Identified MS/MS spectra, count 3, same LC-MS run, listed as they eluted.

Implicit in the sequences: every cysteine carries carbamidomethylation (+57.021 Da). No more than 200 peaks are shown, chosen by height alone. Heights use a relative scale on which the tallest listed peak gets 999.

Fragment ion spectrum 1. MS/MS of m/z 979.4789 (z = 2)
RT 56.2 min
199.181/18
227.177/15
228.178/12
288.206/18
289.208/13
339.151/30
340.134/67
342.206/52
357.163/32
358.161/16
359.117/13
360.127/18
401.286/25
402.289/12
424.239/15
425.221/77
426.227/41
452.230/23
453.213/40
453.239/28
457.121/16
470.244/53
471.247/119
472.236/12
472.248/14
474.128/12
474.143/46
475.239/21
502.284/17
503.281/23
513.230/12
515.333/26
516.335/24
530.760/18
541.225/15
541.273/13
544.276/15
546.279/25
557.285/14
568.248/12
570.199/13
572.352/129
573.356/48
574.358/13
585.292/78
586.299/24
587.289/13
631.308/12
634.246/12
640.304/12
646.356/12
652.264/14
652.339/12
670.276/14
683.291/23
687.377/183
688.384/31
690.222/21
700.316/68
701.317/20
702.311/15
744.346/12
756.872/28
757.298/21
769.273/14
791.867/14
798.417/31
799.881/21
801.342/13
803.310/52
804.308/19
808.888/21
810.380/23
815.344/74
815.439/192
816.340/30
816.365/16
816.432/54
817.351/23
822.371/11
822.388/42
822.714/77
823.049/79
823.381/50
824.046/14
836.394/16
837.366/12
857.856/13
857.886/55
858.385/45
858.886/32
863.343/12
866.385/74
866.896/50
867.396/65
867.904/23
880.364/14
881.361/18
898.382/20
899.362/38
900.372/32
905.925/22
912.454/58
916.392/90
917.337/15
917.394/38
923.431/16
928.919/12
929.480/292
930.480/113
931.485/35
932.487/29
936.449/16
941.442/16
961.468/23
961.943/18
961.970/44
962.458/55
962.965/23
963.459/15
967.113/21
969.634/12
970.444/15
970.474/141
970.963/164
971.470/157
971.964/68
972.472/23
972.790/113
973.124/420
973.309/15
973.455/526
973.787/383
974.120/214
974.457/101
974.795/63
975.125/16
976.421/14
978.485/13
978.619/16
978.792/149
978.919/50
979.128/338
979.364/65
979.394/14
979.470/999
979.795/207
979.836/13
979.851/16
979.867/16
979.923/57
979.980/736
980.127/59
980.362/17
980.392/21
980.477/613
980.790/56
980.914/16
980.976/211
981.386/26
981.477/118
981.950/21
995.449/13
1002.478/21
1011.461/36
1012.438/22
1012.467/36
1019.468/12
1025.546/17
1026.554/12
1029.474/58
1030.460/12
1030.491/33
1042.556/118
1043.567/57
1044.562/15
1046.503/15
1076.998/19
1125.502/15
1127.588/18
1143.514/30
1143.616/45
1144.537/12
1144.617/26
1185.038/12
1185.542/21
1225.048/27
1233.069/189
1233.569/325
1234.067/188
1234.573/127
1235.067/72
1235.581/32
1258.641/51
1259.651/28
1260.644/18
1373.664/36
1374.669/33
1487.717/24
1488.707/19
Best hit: IIDENDDTINQDGNLLR (99%)
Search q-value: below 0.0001
Fragment matches: 929.48 [y8], 815.44 [y7], 687.38 [y6], 970.96 [precursor-NH3²⁺], 971.47 [precursor-NH3²⁺ 13C], 970.47 [precursor-H2O²⁺], 572.35 [y5], 471.25 [b4], 1042.56 [y9], 930.48 [y8 13C], 916.39 [b8], 585.29 [b5], 866.39 [y15²⁺], 815.34 [b7], 700.32 [b6], 971.96 [precursor-NH3²⁺ 13C2], 1029.47 [b9], 912.45 [y8-NH3], 1043.57 [y9 13C], 857.89 [y15-NH3²⁺], 342.21 [b3], 1258.64 [y11], 573.36 [y5 13C], 1143.62 [y10], 858.39 [y15-NH3²⁺ 13C], 899.36 [b8-NH3], 917.39 [b8 13C], 1011.46 [b9-H2O], 1012.47 [b9-H2O 13C], 1373.66 [y12], 931.49 [y8 13C2], 1374.67 [y12 13C], 900.37 [b8-NH3 13C], 858.89 [y15-NH3²⁺ 13C2], 798.42 [y7-NH3], 688.38 [y6 13C], 816.34 [b7 13C], 1143.51 [b10], 932.49 [y8 13C3], 453.24 [b4-H2O], 1259.65 [y11 13C], 515.33 [y4], 1144.62 [y10 13C], 401.29 [y3], 586.30 [b5 13C], 1487.72 [y13], 683.29 [b6-NH3], 972.47 [precursor-NH3²⁺ 13C3], 1012.44 [b9-NH3], 808.89 [y14²⁺], 799.88 [y14-H2O²⁺], 898.38 [b8-H2O], 701.32 [b6 13C], 199.18 [a2], 288.21 [y2], 1260.64 [y11 13C2], 1025.55 [y9-NH3], 358.16 [int. IDE], 227.18 [b2], 1125.50 [b10-H2O], 1044.56 [y9 13C2], 472.25 [b4 13C], 574.36 [y5 13C2], 402.29 [y3 13C], 744.35 [y13²⁺], 1026.55 [y9-NH3 13C]

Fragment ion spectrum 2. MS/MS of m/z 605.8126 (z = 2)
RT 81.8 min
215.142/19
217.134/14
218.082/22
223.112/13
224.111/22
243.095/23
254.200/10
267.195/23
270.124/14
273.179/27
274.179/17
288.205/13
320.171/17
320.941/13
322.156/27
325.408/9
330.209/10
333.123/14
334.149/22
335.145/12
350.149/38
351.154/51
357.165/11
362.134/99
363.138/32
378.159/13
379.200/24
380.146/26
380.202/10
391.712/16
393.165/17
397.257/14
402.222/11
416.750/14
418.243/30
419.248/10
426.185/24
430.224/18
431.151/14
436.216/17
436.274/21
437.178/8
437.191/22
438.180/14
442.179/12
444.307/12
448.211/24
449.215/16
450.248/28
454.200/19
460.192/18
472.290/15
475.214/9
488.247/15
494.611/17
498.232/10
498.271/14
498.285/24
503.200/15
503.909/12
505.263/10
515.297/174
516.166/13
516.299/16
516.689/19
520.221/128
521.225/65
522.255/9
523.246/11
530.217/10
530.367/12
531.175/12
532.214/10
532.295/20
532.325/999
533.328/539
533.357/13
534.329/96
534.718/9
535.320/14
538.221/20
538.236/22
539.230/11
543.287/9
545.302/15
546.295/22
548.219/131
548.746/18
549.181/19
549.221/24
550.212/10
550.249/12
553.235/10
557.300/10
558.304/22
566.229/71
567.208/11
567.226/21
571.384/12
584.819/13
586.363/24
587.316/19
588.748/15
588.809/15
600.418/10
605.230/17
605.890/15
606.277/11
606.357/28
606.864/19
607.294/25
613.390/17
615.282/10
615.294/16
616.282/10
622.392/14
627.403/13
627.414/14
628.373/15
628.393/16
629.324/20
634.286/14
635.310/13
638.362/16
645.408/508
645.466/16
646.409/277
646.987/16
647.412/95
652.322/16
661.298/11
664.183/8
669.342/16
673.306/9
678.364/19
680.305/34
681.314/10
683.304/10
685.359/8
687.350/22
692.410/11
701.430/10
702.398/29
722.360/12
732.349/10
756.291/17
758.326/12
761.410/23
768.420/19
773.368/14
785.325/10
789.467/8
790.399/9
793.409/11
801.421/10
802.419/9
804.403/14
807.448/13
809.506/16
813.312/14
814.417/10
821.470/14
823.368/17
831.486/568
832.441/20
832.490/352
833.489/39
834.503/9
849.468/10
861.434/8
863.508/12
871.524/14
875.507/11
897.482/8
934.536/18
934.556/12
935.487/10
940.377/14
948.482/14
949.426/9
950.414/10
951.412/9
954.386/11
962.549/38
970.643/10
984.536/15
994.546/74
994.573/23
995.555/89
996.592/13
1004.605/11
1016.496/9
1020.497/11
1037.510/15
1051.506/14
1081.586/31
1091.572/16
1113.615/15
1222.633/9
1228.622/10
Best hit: ESYWLPFIR (90%)
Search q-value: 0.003
Fragment matches: 532.33 [y4], 831.49 [y6], 533.33 [y4 13C], 645.41 [y5], 832.49 [y6 13C], 646.41 [y5 13C], 515.30 [y4-NH3], 548.22 [b4-H2O], 362.13 [b3-H2O], 534.33 [y4 13C2], 647.41 [y5 13C2], 995.56 [y7 13C], 994.55 [y7], 566.23 [b4], 833.49 [y6 13C2], 350.15 [int. YW], 363.14 [b3-H2O 13C], 1081.59 [y8], 418.24 [y3-NH3], 322.16 [int. YW-CO], 380.15 [b3], 549.22 [b4-H2O 13C], 532.30 [y8-H2O²⁺], 516.30 [y4-NH3 13C], 628.37 [y5-NH3], 288.21 [y2], 661.30 [b5-H2O], 419.25 [y3-NH3 13C]

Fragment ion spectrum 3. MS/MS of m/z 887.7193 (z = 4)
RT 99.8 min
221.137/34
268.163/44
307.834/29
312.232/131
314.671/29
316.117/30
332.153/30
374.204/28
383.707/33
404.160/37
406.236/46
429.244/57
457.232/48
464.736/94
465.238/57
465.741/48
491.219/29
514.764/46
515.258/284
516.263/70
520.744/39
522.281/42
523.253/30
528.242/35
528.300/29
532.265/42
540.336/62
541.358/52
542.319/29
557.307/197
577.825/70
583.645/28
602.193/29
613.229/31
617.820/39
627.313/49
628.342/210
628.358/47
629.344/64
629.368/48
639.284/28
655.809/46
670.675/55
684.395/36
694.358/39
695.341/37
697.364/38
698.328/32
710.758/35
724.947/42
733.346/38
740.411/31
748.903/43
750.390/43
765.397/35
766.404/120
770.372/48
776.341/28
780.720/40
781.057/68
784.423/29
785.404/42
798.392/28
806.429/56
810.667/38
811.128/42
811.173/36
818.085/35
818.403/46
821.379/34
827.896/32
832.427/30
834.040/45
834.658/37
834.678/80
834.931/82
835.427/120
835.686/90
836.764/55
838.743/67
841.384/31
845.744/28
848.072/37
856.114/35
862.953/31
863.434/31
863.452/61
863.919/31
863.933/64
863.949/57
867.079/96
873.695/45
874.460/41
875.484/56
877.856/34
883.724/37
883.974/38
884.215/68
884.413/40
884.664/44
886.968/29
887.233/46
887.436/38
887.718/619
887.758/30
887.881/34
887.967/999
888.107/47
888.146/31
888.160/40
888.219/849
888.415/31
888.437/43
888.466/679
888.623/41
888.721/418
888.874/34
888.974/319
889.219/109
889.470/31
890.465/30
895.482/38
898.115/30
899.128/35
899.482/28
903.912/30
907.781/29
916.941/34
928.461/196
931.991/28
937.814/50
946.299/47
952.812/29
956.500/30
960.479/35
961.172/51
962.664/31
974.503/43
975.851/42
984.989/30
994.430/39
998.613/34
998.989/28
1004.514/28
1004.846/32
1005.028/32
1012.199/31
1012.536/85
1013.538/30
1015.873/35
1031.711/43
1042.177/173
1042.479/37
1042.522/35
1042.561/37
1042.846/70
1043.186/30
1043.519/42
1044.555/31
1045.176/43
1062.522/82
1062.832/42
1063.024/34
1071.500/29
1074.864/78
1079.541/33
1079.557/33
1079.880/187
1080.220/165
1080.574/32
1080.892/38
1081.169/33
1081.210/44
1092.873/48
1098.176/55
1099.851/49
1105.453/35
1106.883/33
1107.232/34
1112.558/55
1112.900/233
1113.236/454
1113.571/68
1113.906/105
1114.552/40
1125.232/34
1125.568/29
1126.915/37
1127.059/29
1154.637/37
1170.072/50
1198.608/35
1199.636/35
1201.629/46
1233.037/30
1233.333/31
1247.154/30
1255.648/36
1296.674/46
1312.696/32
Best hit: VIVLDEADKLLSQDFNHLLDDLIYHLPQDR (90%)
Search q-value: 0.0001
Fragment matches: 887.97 [precursor⁴⁺ 13C], 887.72 [precursor⁴⁺], 515.26 [y4], 628.34 [y5], 928.46 [y7], 312.23 [b3], 835.43 [b15-NH3²⁺], 464.74 [y7²⁺], 834.93 [b15-H2O²⁺], 1062.52 [y17²⁺], 834.68 [y28⁴⁺], 577.83 [y9²⁺], 516.26 [y4 13C], 629.34 [y5 13C], 540.34 [b5], 465.24 [y7²⁺ 13C], 1112.56 [y28³⁺], 1170.07 [y19²⁺], 457.23 [int. VLDE], 465.74 [y7²⁺ 13C2], 874.46 [y14²⁺], 1154.64 [y9], 818.09 [y20³⁺], 765.40 [y6], 960.48 [y24³⁺], 1125.23 [b29³⁺], 1063.02 [y17²⁺ 13C], 1079.54 [y27³⁺], 740.41 [b7], 862.95 [y29⁴⁺], 314.67 [y5²⁺], 1125.57 [b29³⁺ 13C], 374.20 [y6-H2O²⁺]

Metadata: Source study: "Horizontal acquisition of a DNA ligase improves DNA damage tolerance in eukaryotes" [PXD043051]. Organism: Adineta vaga. Experimental condition: material: whole animal soluble protein extract. Peptides were generated by digestion with trypsin. MS/MS acquired on timsTOF Pro.